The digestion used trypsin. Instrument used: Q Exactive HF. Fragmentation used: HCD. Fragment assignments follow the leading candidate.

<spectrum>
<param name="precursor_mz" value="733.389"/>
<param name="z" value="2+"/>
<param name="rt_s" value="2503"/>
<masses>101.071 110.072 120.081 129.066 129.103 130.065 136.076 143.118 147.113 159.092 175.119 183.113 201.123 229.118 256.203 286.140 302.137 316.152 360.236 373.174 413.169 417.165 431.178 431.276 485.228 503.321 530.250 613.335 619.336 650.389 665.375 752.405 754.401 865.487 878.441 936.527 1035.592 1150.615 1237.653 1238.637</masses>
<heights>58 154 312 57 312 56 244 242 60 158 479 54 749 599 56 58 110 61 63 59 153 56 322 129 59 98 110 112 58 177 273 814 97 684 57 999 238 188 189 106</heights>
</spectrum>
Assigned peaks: y1 +R 175.119; y3 +GK 360.236; y4 +A 431.276; y6 +SF 665.375; y7 +S 752.405; y8 +L 865.487; y9 +A 936.527; y10 +V 1035.592; y11 +D 1150.615; y12 +S 1237.653; y12++ 619.336; b2 +DL 229.118; b3 +S 316.152; b4 +D 431.178; b5 +V 530.250; b4-H2O 413.169; a2 201.123; internal AG-CO 101.071; internal AG 129.066; internal DVA 286.140; internal SDV 302.137; internal SDVA 373.174; immonium F 120.081
Call: DLSDVALSSFAGKR, probability 99%
Bond coverage: 10 of 13; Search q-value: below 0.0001; Neutral mass: 1464.763 Da; Order taken from the database: D1-L2, S9-F10, G12-K13